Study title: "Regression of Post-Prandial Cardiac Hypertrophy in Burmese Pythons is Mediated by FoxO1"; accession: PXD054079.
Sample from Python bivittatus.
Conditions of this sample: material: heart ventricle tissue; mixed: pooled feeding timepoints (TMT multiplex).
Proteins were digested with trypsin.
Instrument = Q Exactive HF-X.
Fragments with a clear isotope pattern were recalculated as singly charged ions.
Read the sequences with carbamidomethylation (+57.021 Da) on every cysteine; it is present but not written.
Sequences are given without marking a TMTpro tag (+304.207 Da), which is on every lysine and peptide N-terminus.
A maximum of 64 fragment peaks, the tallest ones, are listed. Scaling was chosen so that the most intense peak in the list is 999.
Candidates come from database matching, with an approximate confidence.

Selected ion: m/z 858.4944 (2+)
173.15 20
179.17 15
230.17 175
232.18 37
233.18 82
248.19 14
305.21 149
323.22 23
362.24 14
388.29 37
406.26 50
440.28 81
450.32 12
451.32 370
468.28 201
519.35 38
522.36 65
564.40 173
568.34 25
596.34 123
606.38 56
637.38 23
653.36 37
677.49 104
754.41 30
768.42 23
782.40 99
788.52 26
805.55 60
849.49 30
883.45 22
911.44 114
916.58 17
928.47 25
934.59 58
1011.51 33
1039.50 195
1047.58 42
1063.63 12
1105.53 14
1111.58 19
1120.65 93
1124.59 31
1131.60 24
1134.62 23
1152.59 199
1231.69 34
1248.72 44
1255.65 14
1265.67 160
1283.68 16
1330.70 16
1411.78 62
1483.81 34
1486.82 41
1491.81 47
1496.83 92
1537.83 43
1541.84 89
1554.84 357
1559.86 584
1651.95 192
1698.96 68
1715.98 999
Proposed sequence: YQGEEQLLK [99%]
Modifications: only the fixed ones
Chemical formula: C65[13C]14H128N14[15N]4O23
Precursor mass error: -0.5 ppm
Explained intensity: 59%
Protein match: CCA tRNA nucleotidyltransferase 1, mitochondrial isoform X1 (TRNT1, A0A9F2WGM0)
Location: 420-428
Species: Python bivittatus
Measured neutral mass: 1714.974 Da
Order taken from the database: none
Assigned peaks:
- intact tag, 305.21
- a1, 440.28
- y1, 451.32
- b1, 468.28
- y2, 564.40
- a2, 568.34
- b2, 596.34
- b3, 653.36
- y3, 677.49
- a4, 754.41
- b4, 782.40
- y4-NH3, 788.52
- y4, 805.55
- precursor-H2O^2, 849.49
- a5, 883.45
- b5, 911.44
- y5-H2O, 916.58
- y5, 934.59
- a6, 1011.51
- b6, 1039.50
- y6, 1063.63
- y7, 1120.65
- a7, 1124.59
- b7, 1152.59
- y8-NH3, 1231.69
- y8, 1248.72
- b8, 1265.67
- precursor, 1715.98